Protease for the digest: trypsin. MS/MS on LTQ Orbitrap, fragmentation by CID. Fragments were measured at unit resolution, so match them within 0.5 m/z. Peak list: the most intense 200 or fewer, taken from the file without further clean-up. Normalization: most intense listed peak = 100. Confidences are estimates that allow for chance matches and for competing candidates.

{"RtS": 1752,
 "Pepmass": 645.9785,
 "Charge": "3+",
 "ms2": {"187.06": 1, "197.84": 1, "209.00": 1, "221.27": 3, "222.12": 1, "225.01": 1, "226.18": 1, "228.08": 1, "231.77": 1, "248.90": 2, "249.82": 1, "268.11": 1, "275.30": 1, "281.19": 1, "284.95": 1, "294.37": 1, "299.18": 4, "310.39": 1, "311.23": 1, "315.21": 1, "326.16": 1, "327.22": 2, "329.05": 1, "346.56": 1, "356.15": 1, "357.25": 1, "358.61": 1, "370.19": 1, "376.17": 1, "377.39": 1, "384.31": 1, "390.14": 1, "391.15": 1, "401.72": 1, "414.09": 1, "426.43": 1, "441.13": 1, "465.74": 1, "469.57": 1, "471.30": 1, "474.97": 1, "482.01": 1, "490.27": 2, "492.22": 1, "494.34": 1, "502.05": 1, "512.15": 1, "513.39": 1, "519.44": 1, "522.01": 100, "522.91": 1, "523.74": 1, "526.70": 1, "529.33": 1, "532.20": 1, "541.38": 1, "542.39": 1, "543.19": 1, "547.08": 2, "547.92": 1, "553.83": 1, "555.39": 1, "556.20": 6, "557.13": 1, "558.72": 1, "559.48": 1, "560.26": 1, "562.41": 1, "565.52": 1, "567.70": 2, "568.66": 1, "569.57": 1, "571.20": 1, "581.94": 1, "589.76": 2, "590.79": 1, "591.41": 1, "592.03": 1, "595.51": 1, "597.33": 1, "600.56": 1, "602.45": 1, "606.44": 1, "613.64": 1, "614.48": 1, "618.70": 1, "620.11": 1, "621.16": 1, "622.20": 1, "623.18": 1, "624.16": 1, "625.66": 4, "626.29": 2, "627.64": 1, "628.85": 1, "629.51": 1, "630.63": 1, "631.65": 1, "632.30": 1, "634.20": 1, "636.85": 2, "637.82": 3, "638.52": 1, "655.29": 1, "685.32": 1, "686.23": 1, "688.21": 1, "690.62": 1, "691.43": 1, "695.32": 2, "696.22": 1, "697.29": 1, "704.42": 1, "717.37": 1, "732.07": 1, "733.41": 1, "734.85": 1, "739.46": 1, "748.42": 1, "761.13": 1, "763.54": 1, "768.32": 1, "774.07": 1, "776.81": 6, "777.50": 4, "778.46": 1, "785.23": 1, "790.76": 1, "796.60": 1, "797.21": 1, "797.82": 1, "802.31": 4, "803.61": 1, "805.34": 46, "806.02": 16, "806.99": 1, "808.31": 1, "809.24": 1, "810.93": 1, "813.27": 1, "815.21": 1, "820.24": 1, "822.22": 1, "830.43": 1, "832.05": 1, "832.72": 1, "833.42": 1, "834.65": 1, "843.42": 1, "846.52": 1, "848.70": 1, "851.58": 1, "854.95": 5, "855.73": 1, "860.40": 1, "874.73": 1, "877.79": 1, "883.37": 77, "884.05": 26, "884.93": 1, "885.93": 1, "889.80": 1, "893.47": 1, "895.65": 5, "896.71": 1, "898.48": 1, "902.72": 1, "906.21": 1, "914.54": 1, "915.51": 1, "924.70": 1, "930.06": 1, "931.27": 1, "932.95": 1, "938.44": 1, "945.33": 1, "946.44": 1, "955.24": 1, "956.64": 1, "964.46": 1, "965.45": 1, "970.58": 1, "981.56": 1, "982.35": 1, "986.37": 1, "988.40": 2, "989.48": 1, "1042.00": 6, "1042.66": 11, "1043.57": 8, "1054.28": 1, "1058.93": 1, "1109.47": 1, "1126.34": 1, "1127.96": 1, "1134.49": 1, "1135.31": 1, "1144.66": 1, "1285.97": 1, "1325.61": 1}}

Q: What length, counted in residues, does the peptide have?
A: Its length is 18 residues.

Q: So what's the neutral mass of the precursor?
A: The expression (m/z − 1.00728) × 3 evaluates to 1934.914 Da.

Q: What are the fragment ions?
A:
mz,ion
221.27,y3 2+
556.20,y4
637.82,y11 2+
695.32,y12 2+
776.81,y13 2+
805.34,y14 2+
854.95,y15 2+
883.37,y16 2+
327.22,b4
567.70,b12 2+
895.65,b17 2+
299.18,a4
557.13,y4 13C

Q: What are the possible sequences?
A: AVGVGYDASKGEFVDM[+15.9949]FK (very high, 99%)

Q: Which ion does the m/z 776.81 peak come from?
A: It is y13 2+ at m/z 776.81: the last 13 residues (YDASKGEFVDMFK), charge 2+.